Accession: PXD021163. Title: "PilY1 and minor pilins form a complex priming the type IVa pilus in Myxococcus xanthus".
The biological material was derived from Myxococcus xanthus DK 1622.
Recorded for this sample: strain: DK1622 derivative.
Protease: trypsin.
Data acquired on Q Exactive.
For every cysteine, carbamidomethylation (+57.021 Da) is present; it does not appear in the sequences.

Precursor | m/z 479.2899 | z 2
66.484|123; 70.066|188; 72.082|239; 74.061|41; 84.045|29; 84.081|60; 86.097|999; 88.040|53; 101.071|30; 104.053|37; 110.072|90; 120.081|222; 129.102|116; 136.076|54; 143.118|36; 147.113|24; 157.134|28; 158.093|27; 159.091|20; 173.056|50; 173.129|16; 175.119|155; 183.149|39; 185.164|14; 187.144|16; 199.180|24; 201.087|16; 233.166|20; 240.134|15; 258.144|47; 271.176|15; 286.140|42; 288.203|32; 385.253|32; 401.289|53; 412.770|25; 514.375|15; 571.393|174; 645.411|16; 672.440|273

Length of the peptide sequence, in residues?
It contains 9 residues.

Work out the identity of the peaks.
- y1+, 175.119
- y2+, 288.203
- y3+, 401.289
- y4+, 514.375
- y5+, 571.393
- y6+, 672.440
- b2+, 173.056
- b3+, 286.140
- y1-NH3+, 158.093
- y2-NH3+, 271.176
- y8-H2O++, 412.770
- a1+, 88.040
- a3+, 258.144
- imm T, 74.061
- imm L/I, 86.097

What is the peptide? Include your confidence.
DGLTGLLLR (very strong)

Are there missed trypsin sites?
Zero.